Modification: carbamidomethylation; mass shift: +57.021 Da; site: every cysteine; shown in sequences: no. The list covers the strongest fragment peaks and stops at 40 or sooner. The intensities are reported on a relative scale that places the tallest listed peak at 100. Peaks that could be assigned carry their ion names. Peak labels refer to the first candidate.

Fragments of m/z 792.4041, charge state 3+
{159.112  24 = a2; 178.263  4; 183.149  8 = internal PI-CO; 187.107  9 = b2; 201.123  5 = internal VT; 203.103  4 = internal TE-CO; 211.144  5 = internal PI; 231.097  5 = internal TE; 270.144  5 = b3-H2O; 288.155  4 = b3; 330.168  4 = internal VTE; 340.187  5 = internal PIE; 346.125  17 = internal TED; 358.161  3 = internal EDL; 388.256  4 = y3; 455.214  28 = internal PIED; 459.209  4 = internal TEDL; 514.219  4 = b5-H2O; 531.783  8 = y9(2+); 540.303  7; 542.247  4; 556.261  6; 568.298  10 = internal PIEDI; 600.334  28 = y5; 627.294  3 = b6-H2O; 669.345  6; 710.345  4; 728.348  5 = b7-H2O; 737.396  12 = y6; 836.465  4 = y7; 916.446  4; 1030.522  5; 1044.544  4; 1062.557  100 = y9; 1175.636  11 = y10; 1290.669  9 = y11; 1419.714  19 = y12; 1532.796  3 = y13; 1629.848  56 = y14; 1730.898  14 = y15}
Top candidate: SVTEDLTPIEDIPEVHPDLQK
ID confidence: 0.99
Mods: none
Elemental formula: C104H167N25O38
Calculated mass: 2374.1904 Da
Mass error: +0.0 ppm
Explained intensity: 91%
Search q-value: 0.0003
Protein: ATP-dependent RNA helicase DDX51 (Ddx51, Q6P9R1)
Precursor neutral mass: 2374.190 Da
Order not fixed by the main ion series: S1-V2, E4-L6, P13-E14, P17-D18, L19-K21

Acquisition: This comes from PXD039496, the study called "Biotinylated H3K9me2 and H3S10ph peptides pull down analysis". Source organism: Mus musculus. Sample conditions: strain: EGFP-SSC cell line; material: spermatogonial stem cell lysate; treatment: H3S10ph peptide bait; time: 48 h differentiation co-culture; extract: biotin-streptavidin peptide pull-down, on-bead digest. Enzymatic digestion was performed using trypsin. Instrument of acquisition: Orbitrap Fusion Lumos. Where isotope peaks gave a fragment's charge, it was converted to its singly charged m/z.